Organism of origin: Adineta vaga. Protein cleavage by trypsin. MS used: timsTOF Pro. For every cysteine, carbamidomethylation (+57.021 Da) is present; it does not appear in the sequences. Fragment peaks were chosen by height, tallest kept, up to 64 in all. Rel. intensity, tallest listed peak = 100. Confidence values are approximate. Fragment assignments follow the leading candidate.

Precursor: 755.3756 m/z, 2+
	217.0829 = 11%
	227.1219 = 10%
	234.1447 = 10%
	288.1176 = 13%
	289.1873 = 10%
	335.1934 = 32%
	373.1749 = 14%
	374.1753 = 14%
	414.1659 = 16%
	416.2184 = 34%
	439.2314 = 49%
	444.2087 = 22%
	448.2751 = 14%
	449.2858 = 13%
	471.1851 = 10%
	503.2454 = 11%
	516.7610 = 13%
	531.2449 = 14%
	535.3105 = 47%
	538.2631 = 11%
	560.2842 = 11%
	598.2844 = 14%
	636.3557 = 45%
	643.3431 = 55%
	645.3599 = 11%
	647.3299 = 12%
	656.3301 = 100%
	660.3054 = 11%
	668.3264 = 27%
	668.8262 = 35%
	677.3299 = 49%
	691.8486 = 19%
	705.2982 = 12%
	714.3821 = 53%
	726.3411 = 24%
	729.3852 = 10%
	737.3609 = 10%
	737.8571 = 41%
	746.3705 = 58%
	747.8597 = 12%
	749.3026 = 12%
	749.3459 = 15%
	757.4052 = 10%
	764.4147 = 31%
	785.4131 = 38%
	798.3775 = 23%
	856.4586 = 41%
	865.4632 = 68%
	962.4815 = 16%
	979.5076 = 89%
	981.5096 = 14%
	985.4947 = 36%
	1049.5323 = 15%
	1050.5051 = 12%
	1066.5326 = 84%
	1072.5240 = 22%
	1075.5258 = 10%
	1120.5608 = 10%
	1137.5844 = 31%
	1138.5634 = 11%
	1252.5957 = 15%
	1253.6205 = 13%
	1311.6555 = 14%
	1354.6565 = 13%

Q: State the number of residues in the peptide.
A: 15 residues in total.

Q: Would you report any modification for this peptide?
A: No, there is none to report.

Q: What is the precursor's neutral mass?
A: Using (m/z − 1.00728) × 2, the mass is 1508.737 Da.

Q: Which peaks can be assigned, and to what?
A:
ion	m/z
y2 +SK	234.14
y3 +T	335.19
y4 +L	448.28
y6 +ST	636.36
y7 +Q	764.41
y8 +T	865.46
y9 +N	979.51
y10 +S	1066.53
y11 +A	1137.58
y12 +D	1252.60
y13^2 +T	677.33
b4	373.17
b5 +A	444.21
b6 +S	531.24
y9-NH3	962.48
y11-NH3	1120.56
y11-H2O^2	560.28
y13-H2O^2	668.33
a6	503.25
parent-H2O^2	746.37
internal TD	217.08
internal TDA	288.12
y13-H2O^2 isotope	668.83

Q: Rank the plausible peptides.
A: GVTDASNTQSTLTSK
Match confidence: 0.99

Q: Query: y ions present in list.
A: y2, y3, y4, y6, y7, y8, y9, y10, y11, y12 and y13.

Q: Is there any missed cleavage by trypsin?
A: No site was missed.

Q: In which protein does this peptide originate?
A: MAP/microtubule affinity-regulating kinase 3 (OKA104_LOCUS14308, A0A818WQE5, Adineta steineri), residues 417 to 431; it is shared, with other genes numbering 5.

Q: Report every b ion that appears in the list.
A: b4, b5 and b6.